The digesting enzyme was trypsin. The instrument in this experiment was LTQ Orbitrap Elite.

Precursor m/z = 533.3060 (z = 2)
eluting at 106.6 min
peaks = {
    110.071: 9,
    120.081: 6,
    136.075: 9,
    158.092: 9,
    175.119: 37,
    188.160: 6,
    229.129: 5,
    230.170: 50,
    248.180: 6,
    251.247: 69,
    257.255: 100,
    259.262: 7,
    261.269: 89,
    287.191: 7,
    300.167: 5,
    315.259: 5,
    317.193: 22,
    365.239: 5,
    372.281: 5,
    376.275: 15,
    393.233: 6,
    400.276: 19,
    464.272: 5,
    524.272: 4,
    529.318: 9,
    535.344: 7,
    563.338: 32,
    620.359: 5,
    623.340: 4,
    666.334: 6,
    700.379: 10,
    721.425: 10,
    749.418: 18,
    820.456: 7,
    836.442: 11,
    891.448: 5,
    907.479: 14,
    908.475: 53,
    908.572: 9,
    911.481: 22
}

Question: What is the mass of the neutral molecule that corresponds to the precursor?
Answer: First m/z − 1.00728, then × 2: 1064.597 Da.

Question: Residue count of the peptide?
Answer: Residues: 7.

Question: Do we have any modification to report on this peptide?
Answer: Yes: a TMT 6/10/11-plex tag on the N-terminus.

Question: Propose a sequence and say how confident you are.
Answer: [TMT6plex]-GLYWAAR
P(correct): 99%

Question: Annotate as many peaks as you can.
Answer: immonium Y (136.075), y1-NH3 (158.092), y1 (175.119), y2-NH3 (229.129), whole tag (230.170), b1 (287.191), y3-NH3 (300.167), y3 (317.193), a2 (372.281), b2 (400.276), a3 (535.344), b3 (563.338), y5 (666.334), a4 (721.425), b4 (749.418), b5 (820.456)

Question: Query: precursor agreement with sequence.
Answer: +0.4 ppm, based on a calculated m/z of 533.3058.

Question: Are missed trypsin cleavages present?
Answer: Missed cleavages: none.